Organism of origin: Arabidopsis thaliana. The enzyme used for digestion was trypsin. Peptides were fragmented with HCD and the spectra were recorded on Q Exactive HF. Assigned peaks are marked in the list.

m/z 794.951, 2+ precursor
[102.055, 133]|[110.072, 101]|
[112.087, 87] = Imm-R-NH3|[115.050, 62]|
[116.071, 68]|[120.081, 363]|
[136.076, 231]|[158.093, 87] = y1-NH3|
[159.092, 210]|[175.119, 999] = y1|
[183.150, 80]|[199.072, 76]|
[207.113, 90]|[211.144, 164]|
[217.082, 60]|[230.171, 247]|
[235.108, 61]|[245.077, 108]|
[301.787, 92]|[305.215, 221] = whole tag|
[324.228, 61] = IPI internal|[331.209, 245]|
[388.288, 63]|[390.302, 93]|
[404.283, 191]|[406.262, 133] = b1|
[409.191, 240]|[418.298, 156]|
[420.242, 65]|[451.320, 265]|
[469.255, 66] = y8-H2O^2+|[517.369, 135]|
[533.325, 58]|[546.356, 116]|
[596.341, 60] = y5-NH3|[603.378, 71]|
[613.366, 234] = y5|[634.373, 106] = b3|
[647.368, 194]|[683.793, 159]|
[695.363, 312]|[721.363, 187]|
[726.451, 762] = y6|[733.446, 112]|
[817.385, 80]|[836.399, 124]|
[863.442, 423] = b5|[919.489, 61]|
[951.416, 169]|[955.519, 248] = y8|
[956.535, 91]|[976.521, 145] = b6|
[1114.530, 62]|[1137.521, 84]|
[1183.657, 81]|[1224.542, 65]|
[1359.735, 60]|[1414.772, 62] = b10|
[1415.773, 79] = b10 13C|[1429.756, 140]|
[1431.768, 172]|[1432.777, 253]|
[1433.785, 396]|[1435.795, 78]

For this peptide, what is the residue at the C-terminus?
Arginine (R).

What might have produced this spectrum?
[+304.2071]-TIDNDIPIIDR - 0.99

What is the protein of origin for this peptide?
ATP-dependent 6-phosphofructokinase 1 (PFK1, Q9M0F9), residues 219 to 229; number of other genes with the same peptide: 2.

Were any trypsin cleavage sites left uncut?
None.

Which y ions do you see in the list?
y1, y5, y6 and y8.

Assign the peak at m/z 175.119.
m/z 175.119 = y1; the last residue (R), charge 1+.